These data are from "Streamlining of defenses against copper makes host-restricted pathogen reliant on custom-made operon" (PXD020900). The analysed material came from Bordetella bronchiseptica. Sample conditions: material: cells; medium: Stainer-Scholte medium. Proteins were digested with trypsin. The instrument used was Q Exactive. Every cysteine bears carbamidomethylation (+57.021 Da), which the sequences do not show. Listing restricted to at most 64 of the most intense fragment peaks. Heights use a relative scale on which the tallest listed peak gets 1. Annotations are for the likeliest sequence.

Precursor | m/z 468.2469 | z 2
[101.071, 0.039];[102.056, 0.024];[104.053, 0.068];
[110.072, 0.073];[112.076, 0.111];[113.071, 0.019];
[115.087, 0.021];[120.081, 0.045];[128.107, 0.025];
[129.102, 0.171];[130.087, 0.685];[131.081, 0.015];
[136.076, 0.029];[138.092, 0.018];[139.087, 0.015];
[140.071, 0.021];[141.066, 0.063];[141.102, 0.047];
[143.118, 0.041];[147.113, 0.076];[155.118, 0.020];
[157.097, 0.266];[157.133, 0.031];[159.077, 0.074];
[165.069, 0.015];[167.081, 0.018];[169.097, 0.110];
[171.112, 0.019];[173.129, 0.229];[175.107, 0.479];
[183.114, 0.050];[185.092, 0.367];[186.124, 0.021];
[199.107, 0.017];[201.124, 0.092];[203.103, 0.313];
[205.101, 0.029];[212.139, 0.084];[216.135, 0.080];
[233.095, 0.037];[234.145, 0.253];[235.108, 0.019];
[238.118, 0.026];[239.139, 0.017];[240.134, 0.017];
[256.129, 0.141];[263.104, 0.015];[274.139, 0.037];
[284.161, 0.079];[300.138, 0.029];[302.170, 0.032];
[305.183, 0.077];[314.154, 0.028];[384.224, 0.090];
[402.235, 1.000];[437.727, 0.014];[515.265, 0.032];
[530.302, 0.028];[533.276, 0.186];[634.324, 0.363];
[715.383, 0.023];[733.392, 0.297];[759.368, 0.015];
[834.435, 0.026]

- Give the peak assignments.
  104.053 immonium M, 129.102 y1-H2O, 130.087 y1-NH3, 131.081 internal AS-CO, 141.066 internal AS-H2O, 141.102 internal PA-CO, 147.113 y1, 159.077 internal AS, 169.097 internal PA, 173.129 internal TV-CO, 175.107 a2, 183.114 internal TV-H2O, 185.092 b2-H2O, 201.124 internal TV, 203.103 b2, 205.101 internal TM-CO, 216.135 y2-H2O, 233.095 internal TM, 234.145 y2, 238.118 internal PAS-H2O, 256.129 internal PAS, 284.161 b3-H2O, 300.138 internal MPA, 302.170 b3, 305.183 y3, 384.224 y4-H2O, 402.235 y4, 515.265 y5-H2O, 533.276 y5, 634.324 y6, 715.383 y7-H2O, 733.392 y7, 834.435 y8

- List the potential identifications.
  TTVTMPASK - 0.99

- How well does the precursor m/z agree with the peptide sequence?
  Error in ppm: -0.1 (calculated m/z 468.2470).

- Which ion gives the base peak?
  That peak, m/z 402.235, is y4: the last 4 residues (PASK), charge 1+.

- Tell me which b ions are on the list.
  b2 and b3.

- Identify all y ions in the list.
  y1, y2, y3, y4, y5, y6, y7 and y8.